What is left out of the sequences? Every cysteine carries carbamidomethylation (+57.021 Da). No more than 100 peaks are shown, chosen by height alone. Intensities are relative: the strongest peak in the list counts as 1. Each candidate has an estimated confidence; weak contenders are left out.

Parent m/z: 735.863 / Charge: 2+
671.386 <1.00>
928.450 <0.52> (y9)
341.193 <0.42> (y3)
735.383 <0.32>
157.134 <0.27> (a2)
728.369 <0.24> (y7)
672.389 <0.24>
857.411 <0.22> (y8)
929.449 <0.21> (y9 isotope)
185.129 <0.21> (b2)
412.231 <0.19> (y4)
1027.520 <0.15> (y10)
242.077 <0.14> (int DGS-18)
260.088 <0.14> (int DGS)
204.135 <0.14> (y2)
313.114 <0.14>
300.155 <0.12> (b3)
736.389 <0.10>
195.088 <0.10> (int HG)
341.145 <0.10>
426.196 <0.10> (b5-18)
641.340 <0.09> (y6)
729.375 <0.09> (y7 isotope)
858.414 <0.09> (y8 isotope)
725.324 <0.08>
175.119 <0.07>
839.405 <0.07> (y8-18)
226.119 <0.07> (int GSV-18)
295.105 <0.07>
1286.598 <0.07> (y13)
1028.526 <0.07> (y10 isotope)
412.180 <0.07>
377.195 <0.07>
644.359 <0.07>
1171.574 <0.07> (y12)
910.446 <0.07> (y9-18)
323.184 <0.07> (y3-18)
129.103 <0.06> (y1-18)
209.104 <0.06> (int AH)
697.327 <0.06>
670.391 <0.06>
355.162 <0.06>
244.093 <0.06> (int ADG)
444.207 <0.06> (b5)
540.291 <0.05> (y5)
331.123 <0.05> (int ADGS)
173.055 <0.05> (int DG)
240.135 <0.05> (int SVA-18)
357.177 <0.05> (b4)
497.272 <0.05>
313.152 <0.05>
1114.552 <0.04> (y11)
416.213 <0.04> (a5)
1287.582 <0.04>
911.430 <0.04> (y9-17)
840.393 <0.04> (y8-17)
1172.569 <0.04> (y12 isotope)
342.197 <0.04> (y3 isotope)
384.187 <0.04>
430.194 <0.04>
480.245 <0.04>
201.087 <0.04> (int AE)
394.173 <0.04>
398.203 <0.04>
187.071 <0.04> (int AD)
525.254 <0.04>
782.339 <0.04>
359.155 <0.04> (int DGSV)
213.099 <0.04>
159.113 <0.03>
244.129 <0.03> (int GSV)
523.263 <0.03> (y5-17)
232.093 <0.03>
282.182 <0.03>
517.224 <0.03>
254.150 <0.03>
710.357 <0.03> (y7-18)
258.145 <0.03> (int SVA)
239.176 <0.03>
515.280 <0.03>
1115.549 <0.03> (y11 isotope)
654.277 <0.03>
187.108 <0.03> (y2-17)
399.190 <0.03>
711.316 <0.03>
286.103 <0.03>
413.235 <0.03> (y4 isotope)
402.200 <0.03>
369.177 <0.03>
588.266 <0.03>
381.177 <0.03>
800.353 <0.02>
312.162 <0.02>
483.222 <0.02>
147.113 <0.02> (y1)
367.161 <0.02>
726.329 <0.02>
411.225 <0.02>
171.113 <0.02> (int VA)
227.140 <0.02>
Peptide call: LADGSVAESTQAHGK, 99%
PTMs: none
Chemical formula: C60H99N19O24
Calculated mass: 1469.7110 Da
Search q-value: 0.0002
Neutral mass: 1469.711 Da
Residues the ladder does not order: L1-A2

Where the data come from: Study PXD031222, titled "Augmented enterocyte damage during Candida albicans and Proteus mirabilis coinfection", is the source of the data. The study's record names Candida albicans and Proteus mirabilis HI4320. Recorded for this sample: strain: HI4320; medium: KBM cell culture medium; treatment: none (unconditioned medium); time: 5 h. For digestion, trypsin was used. Instrument used: Q Exactive HF.